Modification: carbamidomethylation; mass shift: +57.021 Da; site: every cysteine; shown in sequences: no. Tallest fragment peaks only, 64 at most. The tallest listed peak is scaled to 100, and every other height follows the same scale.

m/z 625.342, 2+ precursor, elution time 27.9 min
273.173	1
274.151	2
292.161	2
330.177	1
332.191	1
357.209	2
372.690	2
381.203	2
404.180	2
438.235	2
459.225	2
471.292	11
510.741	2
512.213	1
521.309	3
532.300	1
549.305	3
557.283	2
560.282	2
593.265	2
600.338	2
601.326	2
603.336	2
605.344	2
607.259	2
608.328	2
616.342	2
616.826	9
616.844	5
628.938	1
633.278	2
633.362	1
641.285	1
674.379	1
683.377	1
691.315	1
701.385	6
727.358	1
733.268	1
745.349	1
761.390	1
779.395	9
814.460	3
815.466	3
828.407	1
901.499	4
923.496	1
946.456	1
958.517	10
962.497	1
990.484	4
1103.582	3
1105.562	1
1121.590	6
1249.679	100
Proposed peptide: KYGSLTEPNIK
Reliability: 99%
Calculated monoisotopic mass: 1248.6714 Da
Matched intensity: 76%
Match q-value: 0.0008
Organism: Flavobacterium johnsoniae
Cleavage: one end was not made by the enzyme
Order not fixed by the main ion series: P8-N9
Ions assigned:
273.173	1 n/a
274.151	2 b2-H2O
292.161	2 b2
330.177	1 n/a
332.191	1 n/a
357.209	2 y3-NH3
372.690	2 n/a
381.203	2 n/a
404.180	2 n/a
438.235	2 n/a
459.225	2 n/a
471.292	11 y4
510.741	2 n/a
512.213	1 n/a
521.309	3 a5
532.300	1 n/a
549.305	3 b5
557.283	2 n/a
560.282	2 n/a
593.265	2 n/a
600.338	2 y5
601.326	2 n/a
603.336	2 n/a
605.344	2 n/a
607.259	2 n/a
608.328	2 n/a
616.342	2 parent-H2O 2+
616.826	9 parent-NH3 2+
616.844	5 n/a
628.938	1 n/a
633.278	2 n/a
633.362	1 n/a
641.285	1 n/a
674.379	1 n/a
683.377	1 y6-H2O
691.315	1 n/a
701.385	6 y6
727.358	1 n/a
733.268	1 n/a
745.349	1 n/a
761.390	1 b7-H2O
779.395	9 b7
814.460	3 y7
815.466	3 n/a
828.407	1 n/a
901.499	4 y8
923.496	1 n/a
946.456	1 n/a
958.517	10 y9
962.497	1 a9
990.484	4 b9
1103.582	3 b10
1105.562	1 n/a
1121.590	6 y10
1249.679	100 parent

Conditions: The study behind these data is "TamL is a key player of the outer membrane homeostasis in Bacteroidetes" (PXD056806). The sample was obtained from Flavobacterium johnsoniae. Conditions of this sample: medium: CYE medium. Enzymatic digestion was performed using trypsin. These spectra were measured on timsTOF Pro.